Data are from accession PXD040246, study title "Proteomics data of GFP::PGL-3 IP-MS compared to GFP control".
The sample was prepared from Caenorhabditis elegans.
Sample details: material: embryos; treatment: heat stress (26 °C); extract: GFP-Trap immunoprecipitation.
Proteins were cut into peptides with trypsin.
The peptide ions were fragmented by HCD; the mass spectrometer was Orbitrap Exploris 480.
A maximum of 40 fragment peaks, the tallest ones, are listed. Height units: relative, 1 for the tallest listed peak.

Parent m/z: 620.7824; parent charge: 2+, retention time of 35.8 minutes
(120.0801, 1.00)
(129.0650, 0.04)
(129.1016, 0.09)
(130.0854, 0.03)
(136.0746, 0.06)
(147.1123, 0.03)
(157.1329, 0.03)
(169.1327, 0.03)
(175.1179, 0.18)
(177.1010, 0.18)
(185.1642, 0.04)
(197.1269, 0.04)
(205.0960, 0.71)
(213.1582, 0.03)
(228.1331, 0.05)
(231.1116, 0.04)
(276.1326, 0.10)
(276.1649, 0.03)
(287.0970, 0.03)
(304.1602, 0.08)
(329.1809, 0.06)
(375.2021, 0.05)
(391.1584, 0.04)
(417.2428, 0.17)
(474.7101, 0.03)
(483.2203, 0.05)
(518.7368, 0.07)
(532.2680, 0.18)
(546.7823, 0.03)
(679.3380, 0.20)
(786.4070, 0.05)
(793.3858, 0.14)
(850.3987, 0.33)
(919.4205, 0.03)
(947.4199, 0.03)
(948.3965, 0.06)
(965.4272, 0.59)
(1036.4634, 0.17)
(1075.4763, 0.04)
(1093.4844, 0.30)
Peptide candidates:
- FGAN(deam)GNFDIER (prob. 0.99)
PTMs: deamidation on N4
Chemical formula: C54H77N15O19
Calculated mass: 1239.5520 Da
Precursor mass error: -1.4 ppm
Cleavages seen: 10 of 10
Species: Caenorhabditis elegans
Order not shown by the fragments: none
Assigned peaks:
(120.0801, 1.00) <imm F>
(129.0650, 0.04) <internal GA>
(129.1016, 0.09) <?>
(130.0854, 0.03) <?>
(136.0746, 0.06) <?>
(147.1123, 0.03) <?>
(157.1329, 0.03) <?>
(169.1327, 0.03) <?>
(175.1179, 0.18) <y1>
(177.1010, 0.18) <a2>
(185.1642, 0.04) <?>
(197.1269, 0.04) <?>
(205.0960, 0.71) <b2>
(213.1582, 0.03) <?>
(228.1331, 0.05) <?>
(231.1116, 0.04) <?>
(276.1326, 0.10) <b3>
(276.1649, 0.03) <?>
(287.0970, 0.03) <internal N(deam)GN>
(304.1602, 0.08) <y2>
(329.1809, 0.06) <?>
(375.2021, 0.05) <?>
(391.1584, 0.04) <b4>
(417.2428, 0.17) <y3>
(474.7101, 0.03) <?>
(483.2203, 0.05) <y8(2+)>
(518.7368, 0.07) <y9(2+)>
(532.2680, 0.18) <y4>
(546.7823, 0.03) <?>
(679.3380, 0.20) <y5>
(786.4070, 0.05) <?>
(793.3858, 0.14) <y6>
(850.3987, 0.33) <y7>
(919.4205, 0.03) <?>
(947.4199, 0.03) <y8-H2O>
(948.3965, 0.06) <y8-NH3>
(965.4272, 0.59) <y8>
(1036.4634, 0.17) <y9>
(1075.4763, 0.04) <y10-H2O>
(1093.4844, 0.30) <y10>